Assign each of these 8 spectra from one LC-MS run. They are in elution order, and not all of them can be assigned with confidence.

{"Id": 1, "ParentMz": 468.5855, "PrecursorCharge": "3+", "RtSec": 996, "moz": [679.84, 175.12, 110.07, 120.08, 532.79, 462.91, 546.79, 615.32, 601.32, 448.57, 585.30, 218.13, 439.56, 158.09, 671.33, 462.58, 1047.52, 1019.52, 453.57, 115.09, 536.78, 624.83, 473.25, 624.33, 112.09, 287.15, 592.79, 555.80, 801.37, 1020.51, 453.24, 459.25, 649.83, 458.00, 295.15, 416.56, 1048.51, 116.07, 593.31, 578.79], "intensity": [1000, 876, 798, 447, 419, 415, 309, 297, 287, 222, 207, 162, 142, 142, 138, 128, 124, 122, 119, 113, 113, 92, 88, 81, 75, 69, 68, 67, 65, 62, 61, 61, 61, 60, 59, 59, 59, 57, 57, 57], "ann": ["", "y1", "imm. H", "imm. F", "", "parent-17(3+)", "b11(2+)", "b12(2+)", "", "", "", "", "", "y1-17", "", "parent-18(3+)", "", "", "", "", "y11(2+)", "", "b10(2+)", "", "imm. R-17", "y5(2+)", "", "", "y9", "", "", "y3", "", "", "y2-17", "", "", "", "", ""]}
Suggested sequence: FR(+28.03)SR(+28.03)GGGGGGFHR
Estimated probability: 85%
Alternative assignments: nothing close
Intensity explained: 50%; Backbone bonds with an ion: 6 of 12; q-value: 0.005; Source protein: Splicing factor, proline- and glutamine-rich (SFPQ, P23246)

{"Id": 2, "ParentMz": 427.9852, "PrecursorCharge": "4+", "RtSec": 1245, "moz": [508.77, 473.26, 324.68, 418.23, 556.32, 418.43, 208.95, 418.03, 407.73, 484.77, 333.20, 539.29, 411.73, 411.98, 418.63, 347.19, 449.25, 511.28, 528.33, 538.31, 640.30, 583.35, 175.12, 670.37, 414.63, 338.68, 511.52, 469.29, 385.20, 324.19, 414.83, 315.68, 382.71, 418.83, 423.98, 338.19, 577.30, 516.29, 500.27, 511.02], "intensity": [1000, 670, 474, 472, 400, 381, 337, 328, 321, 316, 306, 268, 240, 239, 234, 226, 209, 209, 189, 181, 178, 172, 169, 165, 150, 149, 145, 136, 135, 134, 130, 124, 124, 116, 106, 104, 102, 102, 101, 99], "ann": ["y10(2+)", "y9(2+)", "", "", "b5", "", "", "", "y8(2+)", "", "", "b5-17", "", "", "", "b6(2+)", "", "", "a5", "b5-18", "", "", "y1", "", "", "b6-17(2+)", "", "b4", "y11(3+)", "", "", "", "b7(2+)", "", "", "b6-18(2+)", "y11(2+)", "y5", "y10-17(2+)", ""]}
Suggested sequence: QR(+28.03)GVSHAMGGR(+28.03)GGINR
Estimated probability: 35%
Alternative assignments: nothing close

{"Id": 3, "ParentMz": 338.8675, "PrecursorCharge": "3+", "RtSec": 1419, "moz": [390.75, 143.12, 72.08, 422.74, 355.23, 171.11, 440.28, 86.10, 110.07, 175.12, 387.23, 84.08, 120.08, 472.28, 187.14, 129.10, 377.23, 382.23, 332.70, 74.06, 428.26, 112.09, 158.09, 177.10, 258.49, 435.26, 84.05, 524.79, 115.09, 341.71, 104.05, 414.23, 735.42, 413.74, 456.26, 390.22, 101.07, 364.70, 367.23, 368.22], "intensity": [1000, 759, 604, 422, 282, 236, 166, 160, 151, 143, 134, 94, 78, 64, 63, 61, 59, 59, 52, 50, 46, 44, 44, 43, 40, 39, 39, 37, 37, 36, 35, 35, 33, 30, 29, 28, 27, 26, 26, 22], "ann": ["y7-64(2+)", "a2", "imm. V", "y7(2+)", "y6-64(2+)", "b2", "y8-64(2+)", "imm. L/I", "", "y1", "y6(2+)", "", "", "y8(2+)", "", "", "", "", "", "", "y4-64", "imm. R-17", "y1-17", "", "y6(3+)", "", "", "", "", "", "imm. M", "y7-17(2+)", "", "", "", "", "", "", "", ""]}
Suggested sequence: AVAPR(+28.03)M(+15.99)GLR
Estimated probability: 85%
Alternative assignments: nothing close
Intensity explained: 79%; Backbone bonds with an ion: 4 of 8; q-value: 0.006; Source protein: Chromatin target of PRMT1 protein (CHTOP, Q9Y3Y2)

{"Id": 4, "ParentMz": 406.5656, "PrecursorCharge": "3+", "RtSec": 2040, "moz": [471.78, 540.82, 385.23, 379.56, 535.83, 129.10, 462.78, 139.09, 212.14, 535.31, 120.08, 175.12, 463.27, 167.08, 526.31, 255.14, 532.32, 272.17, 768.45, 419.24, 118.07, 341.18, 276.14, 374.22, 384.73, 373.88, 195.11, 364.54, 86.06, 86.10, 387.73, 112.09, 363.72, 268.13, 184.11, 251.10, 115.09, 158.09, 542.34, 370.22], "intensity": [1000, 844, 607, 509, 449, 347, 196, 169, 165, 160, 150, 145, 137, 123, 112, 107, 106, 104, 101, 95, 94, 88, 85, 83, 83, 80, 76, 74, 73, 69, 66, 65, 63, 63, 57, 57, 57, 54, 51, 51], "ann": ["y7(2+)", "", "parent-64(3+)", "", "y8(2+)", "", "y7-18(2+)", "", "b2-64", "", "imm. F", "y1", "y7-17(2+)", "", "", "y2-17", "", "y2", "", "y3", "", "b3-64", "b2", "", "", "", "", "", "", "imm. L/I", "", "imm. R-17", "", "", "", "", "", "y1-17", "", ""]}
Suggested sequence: M(+15.99)KEPR(+28.03)IFPR
Estimated probability: 80%
Alternative assignments: nothing close

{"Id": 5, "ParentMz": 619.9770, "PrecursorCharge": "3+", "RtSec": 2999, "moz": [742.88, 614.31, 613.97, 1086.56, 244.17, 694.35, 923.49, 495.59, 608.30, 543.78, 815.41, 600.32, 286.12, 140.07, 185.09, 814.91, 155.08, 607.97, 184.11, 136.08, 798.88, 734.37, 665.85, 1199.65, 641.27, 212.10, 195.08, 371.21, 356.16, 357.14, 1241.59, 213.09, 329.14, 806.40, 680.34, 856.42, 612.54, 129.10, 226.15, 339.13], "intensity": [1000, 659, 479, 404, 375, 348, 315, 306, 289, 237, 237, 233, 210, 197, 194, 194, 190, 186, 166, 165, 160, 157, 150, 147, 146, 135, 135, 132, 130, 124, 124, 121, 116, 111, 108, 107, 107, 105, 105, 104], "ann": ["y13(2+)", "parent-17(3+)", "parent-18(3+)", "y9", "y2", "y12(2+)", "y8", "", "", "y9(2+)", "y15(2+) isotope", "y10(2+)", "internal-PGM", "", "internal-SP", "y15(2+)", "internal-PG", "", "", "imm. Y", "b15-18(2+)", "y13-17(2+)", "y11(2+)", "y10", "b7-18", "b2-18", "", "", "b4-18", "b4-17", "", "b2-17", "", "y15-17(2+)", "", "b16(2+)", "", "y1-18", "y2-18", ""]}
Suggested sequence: QTGSPGMIYSTR(+28.03)YGSPK
Estimated probability: 80%
Alternative assignments: nothing close

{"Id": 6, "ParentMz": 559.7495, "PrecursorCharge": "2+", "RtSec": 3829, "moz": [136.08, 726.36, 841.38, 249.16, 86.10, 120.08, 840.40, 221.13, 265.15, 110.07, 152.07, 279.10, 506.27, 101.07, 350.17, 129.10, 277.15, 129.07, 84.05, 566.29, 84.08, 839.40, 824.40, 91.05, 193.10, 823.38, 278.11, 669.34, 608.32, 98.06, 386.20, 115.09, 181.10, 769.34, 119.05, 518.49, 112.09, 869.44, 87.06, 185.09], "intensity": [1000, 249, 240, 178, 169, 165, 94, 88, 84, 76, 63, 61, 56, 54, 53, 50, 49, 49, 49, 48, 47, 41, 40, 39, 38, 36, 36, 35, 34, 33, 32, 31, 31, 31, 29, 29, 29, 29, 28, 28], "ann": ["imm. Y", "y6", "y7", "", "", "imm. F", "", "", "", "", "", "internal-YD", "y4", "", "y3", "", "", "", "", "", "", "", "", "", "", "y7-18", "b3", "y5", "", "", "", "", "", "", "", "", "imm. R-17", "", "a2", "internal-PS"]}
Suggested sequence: GGYDGYRPSF
Estimated probability: 99%
Alternative assignments: nothing close
Intensity explained: 57%; Backbone bonds with an ion: 5 of 9; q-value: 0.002; Source protein: Caprin-1 (CAPRIN1, Q14444)

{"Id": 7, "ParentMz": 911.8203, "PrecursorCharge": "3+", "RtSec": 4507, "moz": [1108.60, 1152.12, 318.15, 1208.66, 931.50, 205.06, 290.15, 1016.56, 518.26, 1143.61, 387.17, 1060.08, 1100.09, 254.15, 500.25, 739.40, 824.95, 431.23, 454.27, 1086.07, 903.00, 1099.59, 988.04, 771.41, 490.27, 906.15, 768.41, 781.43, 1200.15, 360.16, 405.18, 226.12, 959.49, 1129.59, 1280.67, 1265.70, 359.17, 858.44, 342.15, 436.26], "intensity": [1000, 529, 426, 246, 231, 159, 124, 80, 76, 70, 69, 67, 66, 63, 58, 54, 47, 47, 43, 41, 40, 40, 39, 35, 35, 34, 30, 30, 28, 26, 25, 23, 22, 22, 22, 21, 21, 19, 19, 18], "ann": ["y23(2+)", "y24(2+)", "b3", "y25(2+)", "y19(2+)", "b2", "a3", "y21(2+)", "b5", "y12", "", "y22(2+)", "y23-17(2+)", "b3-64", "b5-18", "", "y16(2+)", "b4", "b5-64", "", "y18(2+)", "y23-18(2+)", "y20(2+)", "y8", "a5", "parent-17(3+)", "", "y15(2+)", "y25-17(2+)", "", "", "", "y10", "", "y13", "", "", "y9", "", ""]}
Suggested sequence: M(+15.99)GLLSPSGIGGVSPR(+28.03)HALTSPSLGGQGR
Estimated probability: 85%
Alternative assignments: nothing close
Intensity explained: 91%; Backbone bonds with an ion: 16 of 27; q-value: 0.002; Source protein: Protein Smaug homolog 2 (SAMD4B, Q5PRF9)

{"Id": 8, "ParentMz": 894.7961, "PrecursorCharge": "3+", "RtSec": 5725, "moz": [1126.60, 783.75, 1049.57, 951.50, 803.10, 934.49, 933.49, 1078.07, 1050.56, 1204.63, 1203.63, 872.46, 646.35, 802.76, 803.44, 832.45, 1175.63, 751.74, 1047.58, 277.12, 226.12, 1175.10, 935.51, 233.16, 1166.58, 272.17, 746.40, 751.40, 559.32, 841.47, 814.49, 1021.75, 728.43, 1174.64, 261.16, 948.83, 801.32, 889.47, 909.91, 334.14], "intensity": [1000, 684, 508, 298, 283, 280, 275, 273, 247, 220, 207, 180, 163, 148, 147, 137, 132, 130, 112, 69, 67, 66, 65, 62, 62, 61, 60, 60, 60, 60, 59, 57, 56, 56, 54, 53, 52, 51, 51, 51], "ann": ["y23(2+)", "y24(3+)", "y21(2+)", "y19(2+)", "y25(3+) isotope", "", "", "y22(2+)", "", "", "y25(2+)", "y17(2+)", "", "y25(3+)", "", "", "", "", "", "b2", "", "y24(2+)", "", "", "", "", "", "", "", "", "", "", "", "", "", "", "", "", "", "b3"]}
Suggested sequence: FEGPPGPVGTPLR(+28.03)FEGPIGQAGGGGFR
Estimated probability: 30%
Alternative assignments: nothing close

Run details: Biological source: Homo sapiens. Urea lysis, reduction, alkylation, trypsin digestion, C18 desalting; immunoaffinity enrichment (MethylScan) with mono-methyl, asymmetric and symmetric dimethyl arginine motif antibodies; STAGE tip cleanup, secondary trypsin digest; label-free LC-MS/MS on Orbitrap Fusion Lumos. Digestion: trypsin. For these spectra the fragmentation method was HCD.